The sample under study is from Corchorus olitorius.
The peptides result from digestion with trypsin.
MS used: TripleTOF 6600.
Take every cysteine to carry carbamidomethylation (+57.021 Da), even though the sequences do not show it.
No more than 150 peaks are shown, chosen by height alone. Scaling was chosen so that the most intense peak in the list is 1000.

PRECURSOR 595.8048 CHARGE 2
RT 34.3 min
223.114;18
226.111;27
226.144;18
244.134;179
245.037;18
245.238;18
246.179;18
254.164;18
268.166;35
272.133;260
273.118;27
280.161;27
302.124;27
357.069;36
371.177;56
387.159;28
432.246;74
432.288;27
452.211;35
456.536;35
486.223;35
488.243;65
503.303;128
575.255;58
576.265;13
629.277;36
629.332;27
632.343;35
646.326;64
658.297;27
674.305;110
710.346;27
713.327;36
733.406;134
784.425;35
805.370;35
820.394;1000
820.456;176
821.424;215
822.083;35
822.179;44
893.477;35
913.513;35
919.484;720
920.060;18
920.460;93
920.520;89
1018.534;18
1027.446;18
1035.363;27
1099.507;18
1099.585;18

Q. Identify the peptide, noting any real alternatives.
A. DGVVSTEAWVK (prob. 0.99)

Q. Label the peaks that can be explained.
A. a3 = 244.134, y2 = 246.179, b3 = 272.133, b4 = 371.177, internal EAW = 387.159, y3 = 432.246, y4 = 503.303, y5 = 632.343, y6 = 733.406, y7 = 820.394, y8 = 919.484, y9 = 1018.534